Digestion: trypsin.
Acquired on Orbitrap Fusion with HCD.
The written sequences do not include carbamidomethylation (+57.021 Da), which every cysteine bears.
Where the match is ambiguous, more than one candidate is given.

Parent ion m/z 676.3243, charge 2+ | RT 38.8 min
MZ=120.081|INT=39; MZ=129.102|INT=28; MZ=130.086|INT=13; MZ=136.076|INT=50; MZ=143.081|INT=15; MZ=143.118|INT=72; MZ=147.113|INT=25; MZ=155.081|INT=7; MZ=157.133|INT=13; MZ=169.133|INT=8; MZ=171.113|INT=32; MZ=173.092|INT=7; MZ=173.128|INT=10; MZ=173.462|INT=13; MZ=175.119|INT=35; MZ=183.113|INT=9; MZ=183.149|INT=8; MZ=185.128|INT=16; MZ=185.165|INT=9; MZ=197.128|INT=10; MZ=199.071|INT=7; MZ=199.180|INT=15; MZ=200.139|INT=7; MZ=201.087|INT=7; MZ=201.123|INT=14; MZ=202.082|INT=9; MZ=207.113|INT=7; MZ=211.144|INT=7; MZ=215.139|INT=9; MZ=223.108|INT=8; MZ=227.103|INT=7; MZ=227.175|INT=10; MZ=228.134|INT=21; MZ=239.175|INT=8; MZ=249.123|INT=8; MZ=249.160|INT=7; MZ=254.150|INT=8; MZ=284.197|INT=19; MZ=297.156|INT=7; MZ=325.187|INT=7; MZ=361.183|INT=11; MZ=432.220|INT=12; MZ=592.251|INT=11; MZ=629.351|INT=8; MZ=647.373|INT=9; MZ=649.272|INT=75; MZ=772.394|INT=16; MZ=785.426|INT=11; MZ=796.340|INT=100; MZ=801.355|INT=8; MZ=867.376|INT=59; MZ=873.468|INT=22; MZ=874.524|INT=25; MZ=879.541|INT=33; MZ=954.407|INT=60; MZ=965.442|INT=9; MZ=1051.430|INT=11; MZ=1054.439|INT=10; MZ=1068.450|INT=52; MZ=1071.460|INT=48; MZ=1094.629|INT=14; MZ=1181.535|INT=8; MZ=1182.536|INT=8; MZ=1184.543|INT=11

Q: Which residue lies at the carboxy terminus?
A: R (arginine).

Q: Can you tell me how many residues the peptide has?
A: 13 amino acid residues.

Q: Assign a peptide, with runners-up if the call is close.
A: GIINSAFGCAGER
How sure: almost certain

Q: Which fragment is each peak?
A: {"immonium F": 120.081, "a2": 143.118, "b2": 171.113, "y1": 175.119, "internal-II-CO": 199.180, "internal-IN-CO": 200.139, "internal-NS": 202.082, "internal-II": 227.175, "internal-IN": 228.134, "b3": 284.197, "y3": 361.183, "y4": 432.220, "y5": 592.251, "y6": 649.272, "y7": 796.340, "y8": 867.376, "y9": 954.407, "y10-NH3": 1051.430, "y10": 1068.450, "y11": 1181.535, "y11 13C": 1182.536}

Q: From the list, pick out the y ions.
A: y1, y3, y4, y5, y6, y7, y8, y9, y10 and y11.

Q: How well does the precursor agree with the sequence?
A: The calculated m/z equals 676.3248; accordingly, the error equals -0.7 ppm.

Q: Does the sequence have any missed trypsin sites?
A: Zero.

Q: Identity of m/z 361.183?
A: Assignment for m/z 361.183: y3, i.e. the last 3 residues (GER), charge 1+.